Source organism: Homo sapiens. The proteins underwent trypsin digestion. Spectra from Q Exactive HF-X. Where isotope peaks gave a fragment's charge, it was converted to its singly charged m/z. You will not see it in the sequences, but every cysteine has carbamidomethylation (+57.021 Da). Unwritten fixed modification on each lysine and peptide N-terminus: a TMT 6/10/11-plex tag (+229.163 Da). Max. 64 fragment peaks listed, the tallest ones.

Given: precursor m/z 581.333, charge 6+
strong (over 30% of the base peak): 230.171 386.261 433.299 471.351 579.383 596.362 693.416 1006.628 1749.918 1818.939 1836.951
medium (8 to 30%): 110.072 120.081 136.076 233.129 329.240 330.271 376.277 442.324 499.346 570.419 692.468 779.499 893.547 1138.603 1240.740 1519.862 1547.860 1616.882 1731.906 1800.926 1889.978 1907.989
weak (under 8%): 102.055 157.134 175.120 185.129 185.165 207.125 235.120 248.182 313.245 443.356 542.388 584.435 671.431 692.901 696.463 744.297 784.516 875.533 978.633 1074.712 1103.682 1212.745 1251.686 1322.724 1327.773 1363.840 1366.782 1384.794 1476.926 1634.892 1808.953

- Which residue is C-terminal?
  Lysine, symbol K.

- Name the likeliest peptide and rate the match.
  VIHLSNLPHSGYSDSAVLKLAEPYGK (prob. 99%)

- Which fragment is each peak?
  102.06: imm E, 110.07: imm H, 136.08: imm Y, 157.13: int(LA-CO), 185.13: int(LA), 207.13: int(PH-CO), 230.17: cleaved tag, 235.12: int(PH), 329.24: b1, 376.28: y1, 433.30: y2, 442.32: b2, 443.36: int(LK-CO), 471.35: int(LK), 542.39: int(KLA), 570.42: int(VLK), 579.38: b3, 584.44: int(LKL), 596.36: y3, 671.43: int(KLAE), 692.47: b4, 692.90: b11^2+, 693.42: y4, 779.50: b5, 875.53: b6-H2O, 893.55: b6, 978.63: a7, 1006.63: b7, 1103.68: b8, 1212.75: a9, 1240.74: b9, 1327.77: b10, 1363.84: y8, 1366.78: b11-H2O, 1384.79: b11, 1476.93: y9, 1519.86: a12, 1547.86: b12, 1616.88: b13-H2O, 1634.89: b13, 1731.91: b14-H2O, 1749.92: b14, 1808.95: a15, 1818.94: b15-H2O, 1836.95: b15, 1889.98: b16-H2O, 1907.99: b16

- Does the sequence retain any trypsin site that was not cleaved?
  1 skipped, after K19.

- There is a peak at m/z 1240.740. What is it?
  Assignment for m/z 1240.740: b9, i.e. the first 9 residues (VIHLSNLPH), charge 1+.

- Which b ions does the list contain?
  b1, b2, b3, b4, b5, b6, b7, b8, b9, b10, b11, b12, b13, b14, b15 and b16.

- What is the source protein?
  Matrin-3 (MATR3, P43243), residues 497 to 522.